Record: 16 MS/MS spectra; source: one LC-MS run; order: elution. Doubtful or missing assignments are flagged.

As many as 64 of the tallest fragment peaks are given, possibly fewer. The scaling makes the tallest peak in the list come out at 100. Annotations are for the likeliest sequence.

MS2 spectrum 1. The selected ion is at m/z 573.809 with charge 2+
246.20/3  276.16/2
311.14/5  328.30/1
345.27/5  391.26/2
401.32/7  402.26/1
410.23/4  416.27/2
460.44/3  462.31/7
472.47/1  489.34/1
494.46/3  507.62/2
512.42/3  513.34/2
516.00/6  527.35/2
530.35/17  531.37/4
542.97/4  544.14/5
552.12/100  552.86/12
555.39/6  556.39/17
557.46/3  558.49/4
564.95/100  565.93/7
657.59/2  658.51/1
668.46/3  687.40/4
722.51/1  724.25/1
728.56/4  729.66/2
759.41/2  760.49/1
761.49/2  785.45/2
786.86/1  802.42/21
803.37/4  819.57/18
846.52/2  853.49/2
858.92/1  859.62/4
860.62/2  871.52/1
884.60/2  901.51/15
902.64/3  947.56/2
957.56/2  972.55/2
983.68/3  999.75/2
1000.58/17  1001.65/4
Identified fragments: [(246.20, "y(2) +VK"), (345.27, "y(3) +V"), (460.44, "y(4) +D"), (759.41, "y(7) +AVE"), (846.52, "y(8) +S"), (558.49, "b(5)"), (687.40, "b(6) +E"), (802.42, "b(7) +D"), (901.51, "b(8) +V"), (1000.58, "b(9) +V"), (785.45, "b(7)-17"), (530.35, "a(5)"), (564.95, "p-18^2"), (760.49, "y(7) iso1"), (803.37, "b(7) iso1"), (902.64, "b(8) iso1"), (1001.65, "b(9) iso1")]
Call: (carb)-TRSAVEDVVK
Probability: 0.80

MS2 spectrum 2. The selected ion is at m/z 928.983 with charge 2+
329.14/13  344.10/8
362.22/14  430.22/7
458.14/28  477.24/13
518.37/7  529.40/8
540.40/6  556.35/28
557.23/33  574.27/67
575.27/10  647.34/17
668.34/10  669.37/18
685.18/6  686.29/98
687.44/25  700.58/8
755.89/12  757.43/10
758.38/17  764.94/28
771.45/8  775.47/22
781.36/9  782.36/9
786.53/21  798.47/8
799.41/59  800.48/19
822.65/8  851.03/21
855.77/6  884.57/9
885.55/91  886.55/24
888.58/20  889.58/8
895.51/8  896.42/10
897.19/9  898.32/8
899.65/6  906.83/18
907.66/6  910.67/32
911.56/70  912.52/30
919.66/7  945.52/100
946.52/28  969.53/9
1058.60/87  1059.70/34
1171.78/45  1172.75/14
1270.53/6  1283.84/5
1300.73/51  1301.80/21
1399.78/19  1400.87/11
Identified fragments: [(518.37, "y(4)"), (647.34, "y(5) +E"), (775.47, "y(6) +Q"), (888.58, "y(7) +L"), (945.52, "y(8) +G"), (1058.60, "y(9) +I"), (1171.78, "y(10) +I"), (1300.73, "y(11) +E"), (1399.78, "y(12) +V"), (700.58, "y(12)^2"), (764.94, "y(13)^2 +E"), (822.65, "y(14)^2 +D"), (851.03, "y(15)^2 +G"), (329.14, "b(3) +(cam)-VGD"), (458.14, "b(4) +E"), (557.23, "b(5) +V"), (686.29, "b(6) +E"), (799.41, "b(7) +I"), (969.53, "b(9) +IG"), (757.43, "y(6)-18"), (758.38, "y(6)-17"), (1283.84, "y(11)-17"), (755.89, "y(13)-18^2"), (668.34, "b(6)-18"), (781.36, "b(7)-18"), (782.36, "b(7)-17"), (895.51, "b(8)-17"), (430.22, "a(4)"), (771.45, "a(7)"), (687.44, "b(6) iso1"), (800.48, "b(7) iso1"), (889.58, "y(7) iso1"), (946.52, "y(8) iso1"), (1059.70, "y(9) iso1"), (1172.75, "y(10) iso1"), (1301.80, "y(11) iso1"), (1400.87, "y(12) iso1")]
Call: (cam)-VGDEVEIIGLQEENKK
Probability: 0.75

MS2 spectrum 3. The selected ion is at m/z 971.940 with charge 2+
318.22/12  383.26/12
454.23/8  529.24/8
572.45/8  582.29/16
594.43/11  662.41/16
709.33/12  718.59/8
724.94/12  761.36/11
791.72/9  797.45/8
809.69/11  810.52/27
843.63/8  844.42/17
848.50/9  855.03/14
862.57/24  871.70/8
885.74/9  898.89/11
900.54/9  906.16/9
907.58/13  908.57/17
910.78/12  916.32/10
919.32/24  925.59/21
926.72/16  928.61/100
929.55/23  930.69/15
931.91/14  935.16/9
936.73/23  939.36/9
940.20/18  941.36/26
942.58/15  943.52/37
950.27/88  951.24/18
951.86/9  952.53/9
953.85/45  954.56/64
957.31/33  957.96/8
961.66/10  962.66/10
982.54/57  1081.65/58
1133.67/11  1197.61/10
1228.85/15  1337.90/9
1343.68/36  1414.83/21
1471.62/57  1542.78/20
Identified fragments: none made
Call: unknown

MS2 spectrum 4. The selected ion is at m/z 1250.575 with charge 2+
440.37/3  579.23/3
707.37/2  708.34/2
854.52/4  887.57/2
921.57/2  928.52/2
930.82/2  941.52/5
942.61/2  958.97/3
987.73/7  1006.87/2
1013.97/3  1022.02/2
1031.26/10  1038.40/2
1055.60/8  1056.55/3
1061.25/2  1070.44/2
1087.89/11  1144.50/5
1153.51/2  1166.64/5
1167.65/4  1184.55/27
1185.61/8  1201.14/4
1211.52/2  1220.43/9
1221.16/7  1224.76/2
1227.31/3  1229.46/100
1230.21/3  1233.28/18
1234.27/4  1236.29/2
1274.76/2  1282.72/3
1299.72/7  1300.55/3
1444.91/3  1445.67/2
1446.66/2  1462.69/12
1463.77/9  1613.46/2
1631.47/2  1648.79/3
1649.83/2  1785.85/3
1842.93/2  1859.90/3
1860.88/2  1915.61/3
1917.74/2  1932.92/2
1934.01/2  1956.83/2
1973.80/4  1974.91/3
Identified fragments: [(707.37, "y(5)"), (854.52, "y(6) +F"), (941.52, "y(7) +S"), (1055.60, "y(8) +N"), (1184.55, "y(9) +E"), (1462.69, "y(11) +YD"), (1648.79, "y(13) +SV"), (1859.90, "y(15) +PN"), (930.82, "y(15)^2"), (958.97, "y(16)^2 +G"), (1973.80, "y(17) +G"), (987.73, "y(17)^2"), (1031.26, "y(18)^2 +S"), (1087.89, "y(19)^2 +L"), (440.37, "b(4)"), (1166.64, "y(9)-18"), (1282.72, "y(10)-17"), (921.57, "b(10)-18"), (942.61, "y(7) iso1"), (1056.55, "y(8) iso1"), (1185.61, "y(9) iso1"), (1463.77, "y(11) iso1"), (1649.83, "y(13) iso1"), (1860.88, "y(15) iso1"), (1974.91, "y(17) iso1")]
Call: (carb)-GIILSGGPNSVYDENSFRC(cam)DEK
Probability: 0.85
Modifications: carbamylation on the N-terminus and carbamidomethylation on C19
Formula: C105H162N30O39S
Protein: GMP synthase [glutamine-hydrolyzing] (guaA, P29727)

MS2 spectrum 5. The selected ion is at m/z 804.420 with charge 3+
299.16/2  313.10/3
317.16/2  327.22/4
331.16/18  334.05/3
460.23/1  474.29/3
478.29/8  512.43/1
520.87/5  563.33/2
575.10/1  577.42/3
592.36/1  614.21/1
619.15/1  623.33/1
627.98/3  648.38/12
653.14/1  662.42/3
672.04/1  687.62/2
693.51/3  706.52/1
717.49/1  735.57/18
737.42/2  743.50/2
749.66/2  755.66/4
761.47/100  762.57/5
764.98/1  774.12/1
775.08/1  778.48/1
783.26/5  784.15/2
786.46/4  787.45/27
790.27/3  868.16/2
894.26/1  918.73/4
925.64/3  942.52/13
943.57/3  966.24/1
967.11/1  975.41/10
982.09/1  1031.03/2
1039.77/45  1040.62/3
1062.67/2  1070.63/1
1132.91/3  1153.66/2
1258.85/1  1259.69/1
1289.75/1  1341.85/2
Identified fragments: [(334.05, "y(2) +WE"), (942.52, "y(8)"), (925.64, "b(7)"), (520.87, "b(8)^2 +D"), (1153.66, "b(9) +I"), (577.42, "b(9)^2"), (627.98, "b(10)^2 +T"), (1341.85, "b(11) +S"), (735.57, "b(12)^2 +K"), (918.73, "b(16)^2"), (975.41, "b(17)^2 +I"), (1039.77, "b(18)^2 +E"), (1132.91, "b(19)^2 +W"), (662.42, "b(11)-18^2"), (943.57, "y(8) iso1")]
Call: (carb)-HINRVVYDITSKPPATIEWE
Probability: 0.75

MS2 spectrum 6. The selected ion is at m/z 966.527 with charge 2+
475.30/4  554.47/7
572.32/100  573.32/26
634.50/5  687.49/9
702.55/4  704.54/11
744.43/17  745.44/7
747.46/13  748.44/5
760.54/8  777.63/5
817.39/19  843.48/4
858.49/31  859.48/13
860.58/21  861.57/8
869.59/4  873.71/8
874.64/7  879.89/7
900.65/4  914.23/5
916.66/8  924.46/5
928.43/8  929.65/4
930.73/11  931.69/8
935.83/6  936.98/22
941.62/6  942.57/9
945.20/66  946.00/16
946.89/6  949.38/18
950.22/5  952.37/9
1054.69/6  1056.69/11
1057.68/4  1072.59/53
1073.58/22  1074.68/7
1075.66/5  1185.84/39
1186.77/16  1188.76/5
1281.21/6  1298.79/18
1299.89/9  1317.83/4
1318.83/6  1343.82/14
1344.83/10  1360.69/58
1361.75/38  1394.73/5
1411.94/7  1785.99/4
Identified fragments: [(475.30, "y(4)"), (572.32, "y(5) +P"), (687.49, "y(6) +D"), (744.43, "y(7) +G"), (858.49, "y(8) +N"), (1072.59, "y(10) +LT"), (1185.84, "y(11) +L"), (1298.79, "y(12) +L"), (1411.94, "y(13) +L"), (916.66, "y(16)^2 +KYE"), (634.50, "b(5)"), (747.46, "b(6) +L"), (860.58, "b(7) +L"), (1074.68, "b(9) +LT"), (1188.76, "b(10) +N"), (1360.69, "b(12) +GD"), (1785.99, "b(16)"), (554.47, "y(5)-18"), (941.62, "y(9)-18"), (942.57, "y(9)-17"), (1054.69, "y(10)-18"), (843.48, "b(7)-17"), (1056.69, "b(9)-18"), (1343.82, "b(12)-17"), (573.32, "y(5) iso1"), (745.44, "y(7) iso1"), (748.44, "b(6) iso1"), (859.48, "y(8) iso1"), (861.57, "b(7) iso1"), (1073.58, "y(10) iso1"), (1075.66, "b(9) iso1"), (1186.77, "y(11) iso1"), (1299.89, "y(12) iso1"), (1344.83, "b(12)-17 iso1"), (1361.75, "b(12) iso1")]
Call: (carb)-GKYELLLLTNGDPSLQK
Probability: 0.75

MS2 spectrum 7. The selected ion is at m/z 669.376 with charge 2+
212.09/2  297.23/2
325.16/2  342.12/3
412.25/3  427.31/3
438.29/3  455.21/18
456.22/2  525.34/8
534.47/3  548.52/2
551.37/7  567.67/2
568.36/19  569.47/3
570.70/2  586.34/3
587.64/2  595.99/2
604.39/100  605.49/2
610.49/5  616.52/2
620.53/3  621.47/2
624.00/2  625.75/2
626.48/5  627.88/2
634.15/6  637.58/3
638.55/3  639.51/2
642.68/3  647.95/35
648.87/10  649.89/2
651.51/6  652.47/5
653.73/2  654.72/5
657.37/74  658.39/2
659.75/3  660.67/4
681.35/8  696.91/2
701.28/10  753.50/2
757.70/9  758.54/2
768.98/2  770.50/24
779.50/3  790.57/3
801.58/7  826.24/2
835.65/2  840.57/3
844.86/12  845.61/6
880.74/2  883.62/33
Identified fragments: [(657.37, "y(6)"), (770.50, "y(7) +L"), (883.62, "y(8) +L"), (604.39, "y(11)^2 +PNI"), (342.12, "b(3) +(carb)-SPN"), (455.21, "b(4) +I"), (568.36, "b(5) +L"), (681.35, "b(6) +L"), (325.16, "b(3)-17"), (438.29, "b(4)-17"), (551.37, "b(5)-17"), (456.22, "b(4) iso1"), (569.47, "b(5) iso1"), (658.39, "y(6) iso1")]
Call: (carb)-SPNILLPDANLK
Probability: 0.40

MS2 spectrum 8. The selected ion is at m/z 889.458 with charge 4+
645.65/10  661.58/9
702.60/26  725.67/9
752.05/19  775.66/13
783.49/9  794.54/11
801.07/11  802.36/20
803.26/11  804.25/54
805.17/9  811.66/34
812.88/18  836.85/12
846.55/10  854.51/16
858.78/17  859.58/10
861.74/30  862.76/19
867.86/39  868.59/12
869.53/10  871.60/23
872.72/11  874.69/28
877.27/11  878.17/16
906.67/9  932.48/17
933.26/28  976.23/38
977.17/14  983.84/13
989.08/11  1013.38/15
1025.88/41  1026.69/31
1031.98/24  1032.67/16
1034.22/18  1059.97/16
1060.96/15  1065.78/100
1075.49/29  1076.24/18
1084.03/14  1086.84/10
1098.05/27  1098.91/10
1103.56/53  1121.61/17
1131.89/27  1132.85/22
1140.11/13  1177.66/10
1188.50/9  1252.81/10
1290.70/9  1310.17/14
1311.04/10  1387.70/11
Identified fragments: [(661.58, "y(11)^2"), (804.25, "y(14)^2 +GPM"), (932.48, "y(17)^2 +AAD"), (976.23, "y(18)^2 +S"), (1025.88, "y(19)^2 +V"), (1131.89, "y(21)^2 +LV"), (1188.50, "y(22)^2 +I"), (1290.70, "b(13)")]
Call: NM(ox)ITGAAQMDGAILVVSAADGPMPQTREHILLSK with an M+3 precursor
Probability: 0.60
Other contenders: NMITGAAQM(ox)DGAILVVSAADGPMPQTREHILLSK with an M+3 precursor (0.30)
Protein: Elongation factor Tu (tuf, P33166)

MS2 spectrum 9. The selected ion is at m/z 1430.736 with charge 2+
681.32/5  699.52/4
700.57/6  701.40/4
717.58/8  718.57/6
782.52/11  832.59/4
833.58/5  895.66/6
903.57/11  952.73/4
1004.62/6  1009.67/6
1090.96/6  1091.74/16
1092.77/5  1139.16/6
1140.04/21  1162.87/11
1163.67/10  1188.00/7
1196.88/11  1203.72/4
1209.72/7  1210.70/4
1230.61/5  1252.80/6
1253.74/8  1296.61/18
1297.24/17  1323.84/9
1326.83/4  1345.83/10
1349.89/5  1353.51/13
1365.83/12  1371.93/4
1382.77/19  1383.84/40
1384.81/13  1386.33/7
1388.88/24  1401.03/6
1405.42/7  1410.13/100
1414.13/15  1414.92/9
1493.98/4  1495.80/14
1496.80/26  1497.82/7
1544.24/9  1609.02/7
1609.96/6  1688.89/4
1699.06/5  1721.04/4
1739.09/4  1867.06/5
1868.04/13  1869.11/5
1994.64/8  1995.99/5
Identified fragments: [(717.58, "y(6)"), (832.59, "y(7) +D"), (903.57, "y(8) +A"), (1004.62, "y(9) +T"), (1091.74, "y(10) +S"), (1162.87, "y(11) +A"), (1382.77, "y(13) +GY"), (1495.80, "y(14) +I"), (1609.02, "y(15) +I"), (1867.06, "y(17) +EE"), (1139.16, "y(21)^2"), (1296.61, "y(24)^2 +SIN"), (1252.80, "b(11)"), (1365.83, "b(12) +I"), (1699.06, "b(15) +IGY"), (699.52, "y(6)-18"), (1092.77, "y(10) iso1"), (1609.96, "y(15) iso1")]
Call: (carb)-IISINPANKEEIIGYASTADQELAEK
Probability: 0.85
Modifications: carbamylation on the N-terminus
Formula: C124H202N32O45
Protein: 1-pyrroline-5-carboxylate dehydrogenase (rocA, P39634)

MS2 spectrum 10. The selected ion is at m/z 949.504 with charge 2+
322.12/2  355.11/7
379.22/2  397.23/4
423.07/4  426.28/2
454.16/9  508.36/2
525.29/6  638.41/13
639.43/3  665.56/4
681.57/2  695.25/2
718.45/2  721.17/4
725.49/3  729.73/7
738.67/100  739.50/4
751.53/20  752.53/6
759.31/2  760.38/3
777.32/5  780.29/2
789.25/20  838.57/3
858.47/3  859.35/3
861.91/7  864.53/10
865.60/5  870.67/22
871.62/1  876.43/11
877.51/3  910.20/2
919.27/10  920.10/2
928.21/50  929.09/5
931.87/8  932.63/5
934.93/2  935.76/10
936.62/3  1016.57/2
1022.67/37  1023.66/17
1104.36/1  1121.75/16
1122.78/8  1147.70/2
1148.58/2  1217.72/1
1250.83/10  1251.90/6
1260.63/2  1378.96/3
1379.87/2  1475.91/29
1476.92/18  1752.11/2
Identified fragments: [(397.23, "y(3) +HLK"), (525.29, "y(4) +Q"), (638.41, "y(5) +L"), (751.53, "y(6) +I"), (864.53, "y(7) +I"), (935.76, "y(8) +A"), (1022.67, "y(9) +S"), (1121.75, "y(10) +V"), (1250.83, "y(11) +E"), (1378.96, "y(12) +Q"), (1475.91, "y(13) +P"), (738.67, "y(13)^2"), (789.25, "y(14)^2 +T"), (870.67, "y(15)^2 +Y"), (322.12, "b(2) +(carb)-DY"), (423.07, "b(3) +T"), (777.32, "b(6) +PQE"), (876.43, "b(7) +V"), (1147.70, "b(10) +SAI"), (1260.63, "b(11) +I"), (379.22, "y(3)-18"), (508.36, "y(4)-17"), (759.31, "b(6)-18"), (760.38, "b(6)-17"), (858.47, "b(7)-18"), (859.35, "b(7)-17"), (1016.57, "b(9)-18"), (639.43, "y(5) iso1"), (752.53, "y(6) iso1"), (865.60, "y(7) iso1"), (877.51, "b(7) iso1"), (936.62, "y(8) iso1"), (1023.66, "y(9) iso1"), (1122.78, "y(10) iso1"), (1148.58, "b(10) iso1"), (1251.90, "y(11) iso1"), (1379.87, "y(12) iso1"), (1476.92, "y(13) iso1")]
Call: (carb)-DYTPQEVSAIILQHLK
Probability: 0.80

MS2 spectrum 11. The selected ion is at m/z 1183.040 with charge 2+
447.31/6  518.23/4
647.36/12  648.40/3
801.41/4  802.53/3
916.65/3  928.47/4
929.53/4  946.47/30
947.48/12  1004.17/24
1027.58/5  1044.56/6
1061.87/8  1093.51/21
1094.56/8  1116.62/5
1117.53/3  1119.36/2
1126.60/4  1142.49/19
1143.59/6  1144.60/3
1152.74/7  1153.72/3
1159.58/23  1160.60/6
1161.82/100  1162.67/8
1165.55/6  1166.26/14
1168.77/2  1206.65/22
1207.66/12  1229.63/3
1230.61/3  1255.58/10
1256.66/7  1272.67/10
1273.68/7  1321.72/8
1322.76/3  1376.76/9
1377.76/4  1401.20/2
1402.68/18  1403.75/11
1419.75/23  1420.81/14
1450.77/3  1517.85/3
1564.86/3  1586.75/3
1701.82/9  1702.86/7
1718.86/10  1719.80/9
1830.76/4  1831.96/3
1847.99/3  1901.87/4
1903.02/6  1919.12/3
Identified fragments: [(447.31, "y(3) +WNK"), (518.23, "y(4) +A"), (647.36, "y(5) +E"), (946.47, "y(8) +PSD"), (1093.51, "y(9) +F"), (1206.65, "y(10) +I"), (1321.72, "y(11) +D"), (1450.77, "y(12) +E"), (1004.17, "y(16)^2"), (1061.87, "y(17)^2 +D"), (1044.56, "b(8)"), (1159.58, "b(9) +D"), (1272.67, "b(10) +I"), (1419.75, "b(11) +F"), (1718.86, "b(14) +PSD"), (1847.99, "b(15) +E"), (928.47, "y(8)-18"), (1027.58, "b(8)-17"), (1142.49, "b(9)-17"), (1255.58, "b(10)-17"), (1402.68, "b(11)-17"), (1586.75, "b(13)-17"), (1701.82, "b(14)-17"), (1830.76, "b(15)-17"), (1901.87, "b(16)-17"), (648.40, "y(5) iso1"), (947.48, "y(8) iso1"), (1094.56, "y(9) iso1"), (1143.59, "b(9)-17 iso1"), (1160.60, "b(9) iso1"), (1207.66, "y(10) iso1"), (1256.66, "b(10)-17 iso1"), (1273.68, "b(10) iso1"), (1322.76, "y(11) iso1"), (1403.75, "b(11)-17 iso1"), (1420.81, "b(11) iso1"), (1719.80, "b(14) iso1")]
Call: (carb)-AEDTWRLEDIFPSDEAWNK
Probability: 0.85
Modifications: carbamylation on the N-terminus
Formula: C105H149N27O36
Protein: Oligopeptidase PepF (pepF, O31605)

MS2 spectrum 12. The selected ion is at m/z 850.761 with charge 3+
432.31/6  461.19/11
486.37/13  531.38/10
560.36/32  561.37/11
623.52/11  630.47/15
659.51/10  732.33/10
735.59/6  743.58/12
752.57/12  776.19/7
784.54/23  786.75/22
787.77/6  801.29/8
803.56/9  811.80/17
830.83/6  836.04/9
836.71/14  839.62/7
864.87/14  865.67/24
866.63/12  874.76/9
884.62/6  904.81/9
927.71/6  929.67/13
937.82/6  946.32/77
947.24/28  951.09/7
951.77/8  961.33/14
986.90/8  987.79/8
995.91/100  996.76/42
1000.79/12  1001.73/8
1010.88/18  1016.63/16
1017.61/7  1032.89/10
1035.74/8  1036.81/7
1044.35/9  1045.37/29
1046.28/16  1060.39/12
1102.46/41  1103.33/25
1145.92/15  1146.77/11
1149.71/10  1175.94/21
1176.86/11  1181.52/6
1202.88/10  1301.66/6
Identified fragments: [(432.31, "y(4)"), (531.38, "y(5) +V"), (630.47, "y(6) +V"), (743.58, "y(7) +L"), (929.67, "y(8) +W"), (1000.79, "y(9) +A"), (874.76, "y(16)^2"), (732.33, "b(7)"), (803.56, "b(8) +A"), (776.19, "b(15)^2"), (811.80, "b(16)^2 +A"), (904.81, "b(17)^2 +W"), (961.33, "b(18)^2 +L"), (1010.88, "b(19)^2 +V"), (1060.39, "b(20)^2 +V"), (1202.88, "b(23)^2 +NNG"), (865.67, "y(16)-18^2"), (1016.63, "b(10) or y(20)^2")]
Call: (carb)-EQFAAAAAGRFGSGWAWLVVNNGK
Probability: 0.30

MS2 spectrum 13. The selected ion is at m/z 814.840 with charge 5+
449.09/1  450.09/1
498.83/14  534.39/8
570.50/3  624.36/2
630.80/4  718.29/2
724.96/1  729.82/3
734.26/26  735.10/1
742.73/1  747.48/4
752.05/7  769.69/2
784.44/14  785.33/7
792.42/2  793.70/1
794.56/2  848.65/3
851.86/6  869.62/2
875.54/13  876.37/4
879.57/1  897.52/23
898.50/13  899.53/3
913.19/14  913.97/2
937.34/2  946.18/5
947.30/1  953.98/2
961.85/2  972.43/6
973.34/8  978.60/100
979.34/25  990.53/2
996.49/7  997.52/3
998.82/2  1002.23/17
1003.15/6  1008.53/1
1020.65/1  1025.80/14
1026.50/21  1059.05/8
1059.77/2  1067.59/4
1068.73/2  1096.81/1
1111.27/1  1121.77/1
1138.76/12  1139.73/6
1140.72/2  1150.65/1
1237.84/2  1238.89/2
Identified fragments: [(718.29, "y(19)^3"), (875.54, "y(24)^3"), (913.19, "y(25)^3 +L"), (1002.23, "y(28)^3 +APV"), (1025.80, "y(29)^3 +A"), (784.44, "b(7)"), (897.52, "b(8) +I"), (996.49, "b(9) +V"), (498.83, "b(9)^2"), (1067.59, "b(10) +A"), (534.39, "b(10)^2"), (1138.76, "b(11) +A"), (978.60, "y(27)^3 or b(9)-18"), (785.33, "b(7) iso1"), (898.50, "b(8) iso1"), (997.52, "b(9) iso1"), (1068.73, "b(10) iso1"), (1139.73, "b(11) iso1")]
Call: (carb)-AIVRDGEIVAAPVLALSLSFDHRMIDGATAQNALNHIK
Probability: 0.75

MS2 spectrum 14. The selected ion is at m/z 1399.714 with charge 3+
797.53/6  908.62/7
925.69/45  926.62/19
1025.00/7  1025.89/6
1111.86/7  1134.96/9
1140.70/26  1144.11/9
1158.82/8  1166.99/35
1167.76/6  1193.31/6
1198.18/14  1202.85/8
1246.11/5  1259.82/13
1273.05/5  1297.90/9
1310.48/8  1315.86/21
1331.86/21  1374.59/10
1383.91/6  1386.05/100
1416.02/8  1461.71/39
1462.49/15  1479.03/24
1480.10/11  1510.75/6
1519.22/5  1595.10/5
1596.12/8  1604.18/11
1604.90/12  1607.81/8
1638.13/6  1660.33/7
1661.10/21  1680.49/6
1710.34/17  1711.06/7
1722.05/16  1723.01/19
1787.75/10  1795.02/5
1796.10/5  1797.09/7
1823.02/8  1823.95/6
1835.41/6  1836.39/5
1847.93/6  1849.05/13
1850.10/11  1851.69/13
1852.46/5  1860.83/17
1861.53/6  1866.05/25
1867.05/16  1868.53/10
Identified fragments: [(925.69, "y(8)"), (1111.86, "y(10) +SV"), (1315.86, "y(12) +GF"), (1479.03, "y(13) +Y"), (1722.05, "y(15) +NE"), (1166.99, "y(21)^2"), (1461.71, "y(27)^2"), (1604.18, "y(30)^2 +GID"), (1710.34, "y(32)^2 +VL"), (1140.70, "y(32)^3"), (1860.83, "y(35)^2 +EGD"), (1795.02, "b(17)"), (1866.05, "b(18) +A"), (908.62, "y(8)-17"), (1297.90, "y(12)-18"), (1193.31, "y(22)-18^2"), (1595.10, "y(30)-18^2"), (1851.69, "y(35)-18^2"), (1847.93, "b(18)-18"), (1849.05, "b(18)-17"), (926.62, "y(8) iso1"), (1480.10, "y(13) iso1"), (1723.01, "y(15) iso1"), (1850.10, "b(18)-17 iso1"), (1867.05, "b(18) iso1")]
Call: (carb)-YTGLEGDVLGIDRFGASAPGETIINEYGFSVPNVVNRVK
Probability: 0.30

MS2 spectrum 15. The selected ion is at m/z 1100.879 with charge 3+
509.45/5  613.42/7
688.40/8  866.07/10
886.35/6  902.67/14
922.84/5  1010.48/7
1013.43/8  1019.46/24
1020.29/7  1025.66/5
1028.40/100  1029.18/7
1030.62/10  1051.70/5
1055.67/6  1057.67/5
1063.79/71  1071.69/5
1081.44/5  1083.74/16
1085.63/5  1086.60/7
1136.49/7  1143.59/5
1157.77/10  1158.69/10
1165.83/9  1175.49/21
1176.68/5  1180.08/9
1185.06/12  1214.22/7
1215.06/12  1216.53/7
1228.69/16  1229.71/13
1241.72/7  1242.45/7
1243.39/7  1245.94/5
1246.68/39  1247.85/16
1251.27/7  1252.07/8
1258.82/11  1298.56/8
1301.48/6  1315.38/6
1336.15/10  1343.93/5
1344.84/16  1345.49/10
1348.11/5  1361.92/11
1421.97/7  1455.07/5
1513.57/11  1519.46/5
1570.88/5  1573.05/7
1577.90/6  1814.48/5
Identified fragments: [(688.40, "y(6)"), (902.67, "y(8) +TI"), (1030.62, "y(9) +Q"), (1143.59, "y(10) +L"), (1215.06, "y(11) +A"), (866.07, "y(16)^2"), (922.84, "y(17)^2 +L"), (1063.79, "y(20)^2 +APN"), (1165.83, "y(22)^2 +GF"), (1258.82, "y(24)^2 +EG"), (1344.84, "y(26)^2 +GD"), (613.42, "b(6)"), (1175.49, "b(12)"), (1246.68, "b(13) +A"), (1570.88, "b(16) +PNL"), (1513.57, "b(30)^2"), (1577.90, "b(31)^2 +E"), (1010.48, "b(11)-18"), (1228.69, "b(13)-18"), (1241.72, "b(25)-18^2"), (1028.40, "y(19)^2 or b(11)"), (1336.15, "y(26)-18^2 or y(26)-17^2"), (1176.68, "b(12) iso1"), (1229.71, "b(13)-18 iso1"), (1247.85, "b(13) iso1")]
Call: (cam)-GLNTAVGDEGGFAPNLGSNEEALQTIVEAIEK
Probability: 0.40

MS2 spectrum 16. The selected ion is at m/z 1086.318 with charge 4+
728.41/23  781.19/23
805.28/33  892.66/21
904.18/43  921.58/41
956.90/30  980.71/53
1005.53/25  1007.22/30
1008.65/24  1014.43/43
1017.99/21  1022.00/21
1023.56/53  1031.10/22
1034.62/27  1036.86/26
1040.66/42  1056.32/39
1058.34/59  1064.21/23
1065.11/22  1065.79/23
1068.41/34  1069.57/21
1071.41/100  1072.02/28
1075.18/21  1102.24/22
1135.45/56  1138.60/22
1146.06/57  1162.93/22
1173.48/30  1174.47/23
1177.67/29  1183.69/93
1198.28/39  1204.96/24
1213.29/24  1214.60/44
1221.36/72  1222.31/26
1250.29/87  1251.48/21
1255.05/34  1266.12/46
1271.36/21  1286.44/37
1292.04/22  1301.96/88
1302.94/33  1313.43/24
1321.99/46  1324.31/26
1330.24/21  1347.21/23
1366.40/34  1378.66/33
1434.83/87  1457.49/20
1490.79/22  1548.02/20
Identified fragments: [(921.58, "y(8)"), (1034.62, "y(9) +I"), (1204.96, "y(11) +GL"), (1301.96, "y(12) +P"), (1036.86, "y(20)^2"), (1321.99, "b(24)^2"), (1378.66, "b(25)^2 +L"), (1434.83, "b(26)^2 +I"), (980.71, "b(27)^3 +A"), (1014.43, "b(28)^3 +T"), (1065.79, "b(30)^3 +PG"), (1366.40, "b(38)^3"), (1022.00, "b(18)^2 or y(29)-18^3"), (1302.94, "y(12) iso1")]
Call: NTPMLEAFREADNVLRQGVQGISDLIATPGLINLDFADVK with an M+1 precursor
Probability: 0.65
Other contenders: NTPMLEAFREADN(deam)VLRQGVQGISDLIATPGLINLDFADVK (0.10); N(deam)TPMLEAFREADNVLRQGVQGISDLIATPGLINLDFADVK (0.05)
Protein: Cell division protein FtsZ (ftsZ, P17865)

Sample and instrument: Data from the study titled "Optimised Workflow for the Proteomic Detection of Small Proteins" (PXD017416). Sample from Bacillus subtilis subsp. subtilis str. 168. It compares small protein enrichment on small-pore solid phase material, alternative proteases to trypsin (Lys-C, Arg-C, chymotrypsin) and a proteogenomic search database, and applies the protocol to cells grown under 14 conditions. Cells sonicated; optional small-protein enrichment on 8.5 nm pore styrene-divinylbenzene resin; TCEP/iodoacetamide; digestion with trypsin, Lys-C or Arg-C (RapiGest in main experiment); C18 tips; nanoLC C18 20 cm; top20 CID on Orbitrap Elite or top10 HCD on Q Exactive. Sample conditions: strain: 168 trp+; material: cells; extract: Lys-C digest; method: LTQ Orbitrap Elite, CID. Digestion: trypsin. Fragmentation by CID. MS2 resolution: low (0.5 m/z tolerance).